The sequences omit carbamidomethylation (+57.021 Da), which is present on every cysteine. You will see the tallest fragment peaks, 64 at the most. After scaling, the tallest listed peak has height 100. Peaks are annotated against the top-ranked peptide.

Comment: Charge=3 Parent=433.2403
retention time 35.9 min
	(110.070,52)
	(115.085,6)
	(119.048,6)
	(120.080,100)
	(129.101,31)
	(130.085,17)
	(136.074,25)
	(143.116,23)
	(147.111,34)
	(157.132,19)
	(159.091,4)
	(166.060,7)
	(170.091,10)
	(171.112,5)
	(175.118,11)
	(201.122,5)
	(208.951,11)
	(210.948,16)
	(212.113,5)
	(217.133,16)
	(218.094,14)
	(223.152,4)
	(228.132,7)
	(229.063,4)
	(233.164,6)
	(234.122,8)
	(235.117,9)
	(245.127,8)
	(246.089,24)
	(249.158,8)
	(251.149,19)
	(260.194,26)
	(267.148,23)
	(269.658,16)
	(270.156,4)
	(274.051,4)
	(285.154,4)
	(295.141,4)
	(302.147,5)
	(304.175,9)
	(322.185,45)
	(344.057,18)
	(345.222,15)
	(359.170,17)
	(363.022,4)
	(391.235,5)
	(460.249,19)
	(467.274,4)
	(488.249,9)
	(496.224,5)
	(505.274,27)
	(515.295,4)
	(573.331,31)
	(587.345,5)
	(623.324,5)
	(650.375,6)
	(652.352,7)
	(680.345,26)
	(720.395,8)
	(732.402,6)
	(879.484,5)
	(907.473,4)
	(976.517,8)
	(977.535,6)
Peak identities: 120.080 -> imm F, 110.070 -> imm H, 322.185 -> b3, 147.111 -> y1, 129.101 -> y1-18, 505.274 -> y4, 680.345 -> b7, 260.194 -> y2, 246.089 -> int. NM, 143.116 -> int. GI-28, 251.149 -> int. LH, 157.132 -> a2, 130.085 -> y1-17, 359.170 -> int. INM, 217.133 -> int. PF-28, 218.094 -> int. NM-28, 235.117 -> int. HP, 488.249 -> y4-17, 304.175 -> b3-18, 245.127 -> int. PF, 976.517 -> y9, 228.132 -> int. IN, 652.352 -> a7, 732.402 -> y7, 171.112 -> int. GI, 391.235 -> y3, 623.324 -> b6, 302.147 -> int. PFG, 223.152 -> int. LH-28, 907.473 -> b9, 285.154 -> int. GIN
Leading candidate: ALHPFGGINMIK
Certainty: 0.99
PTMs: none; Calculated monoisotopic mass: 1296.7013 Da; Error: -1.7 ppm; Matched intensity: 65%; Bonds covered: 8 of 11; Neutral mass: 1296.699 Da

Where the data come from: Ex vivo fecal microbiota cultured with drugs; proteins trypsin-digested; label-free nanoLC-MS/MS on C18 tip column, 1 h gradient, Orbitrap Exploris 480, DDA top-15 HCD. Conditions of this sample: organism: human gut metagenome; material: feces (ex vivo cultured gut microbiota). Peptides were produced with trypsin as the protease. The mass spectrometer used was Orbitrap Exploris 480, with HCD as the fragmentation method.